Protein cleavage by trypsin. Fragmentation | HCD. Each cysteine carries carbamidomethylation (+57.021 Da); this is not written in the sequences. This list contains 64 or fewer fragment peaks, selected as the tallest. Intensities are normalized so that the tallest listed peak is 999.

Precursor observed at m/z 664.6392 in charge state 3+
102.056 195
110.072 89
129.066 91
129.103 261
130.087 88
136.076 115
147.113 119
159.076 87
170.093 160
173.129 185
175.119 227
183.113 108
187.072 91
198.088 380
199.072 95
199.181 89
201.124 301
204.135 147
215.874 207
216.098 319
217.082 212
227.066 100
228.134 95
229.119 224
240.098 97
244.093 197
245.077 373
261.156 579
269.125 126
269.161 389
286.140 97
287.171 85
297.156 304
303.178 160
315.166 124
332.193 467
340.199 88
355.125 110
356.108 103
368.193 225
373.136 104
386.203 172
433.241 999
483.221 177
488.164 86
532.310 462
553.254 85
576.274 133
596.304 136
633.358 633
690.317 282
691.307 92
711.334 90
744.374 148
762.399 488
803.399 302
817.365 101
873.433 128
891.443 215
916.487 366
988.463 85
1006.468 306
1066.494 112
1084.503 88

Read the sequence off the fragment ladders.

Precursor (3+) at m/z 664.6392: neutral mass 1990.896 Da.

For the y series, read from the C-terminus and start from water plus a proton (19.018):
y1 147.113: +128.095 = K
y2 204.135: +57.022 = G
y3 261.156: +57.021 = G
y4 332.193: +71.037 = A
y5 433.241: +101.048 = T
y6 532.310: +99.069 = V
y7 633.358: +101.048 = T
y8 762.399: +129.041 = E
y9 891.443: +129.044 = E
y10 1006.468: +115.025 = D
Delta mass, final y ion to intact peptide (MH+): 985.44 = a gap of unknown composition

b fragments, read from the N-terminus, starting with one proton (1.007):
b(n) 216.098: +215.091 = tentatively N + T, or Q + S, order unknown
b(n) 315.166: +99.068 = V
b(n) 386.203: +71.037 = A

Between the cleavages of b 386.203 and y 1006.468, by the precursor mass: 600.24 = a gap of unknown composition

That gives <gap 215.091>VA<gap 600.24>DEETVTAGGK; these steps do not settle the rest.

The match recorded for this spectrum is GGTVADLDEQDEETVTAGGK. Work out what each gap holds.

The gap of 215.091 is GGT, calculated 215.091.
The gap of 600.24 is DLDEQ, calculated 600.239.
Whole peptide: calculated 1990.897 Da, measured 1990.896.

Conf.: secure
Peak labels: 102.056 [immonium E]; 129.066 [int AG]; 129.103 [y1-H2O]; 130.087 [y1-NH3]; 147.113 [y1]; 159.076 [int GT]; 173.129 [int TV-CO]; 183.113 [int TV-H2O]; 198.088 [b3-H2O]; 201.124 [int TV]; 204.135 [y2]; 216.098 [b3]; 217.082 [int DE-CO]; 227.066 [int DE-H2O]; 229.119 [int DL]; 245.077 [int DE]; 261.156 [y3]; 286.140 [int VAD]; 287.171 [a4]; 297.156 [b4-H2O]; 315.166 [b4]; 332.193 [y4]; 355.125 [int DEQ-H2O]; 368.193 [b5-H2O]; 373.136 [int DEQ]; 386.203 [b5]; 433.241 [y5]; 483.221 [b6-H2O]; 488.164 [int DEQD]; 532.310 [y6]; 596.304 [b7-H2O]; 633.358 [y7]; 711.334 [b8-H2O]; 762.399 [y8]; 873.433 [y9-H2O]; 891.443 [y9]; 988.463 [y10-H2O]; 1006.468 [y10]
Likely also present: GEGGILINSQGER, 2+, precursor 665.34. Ions: 175.119 [y1]; 187.072 [b2]; 244.093 [b3]; 576.274 [y5]; 690.317 [y6]; 803.399 [y7]; 916.487 [y8]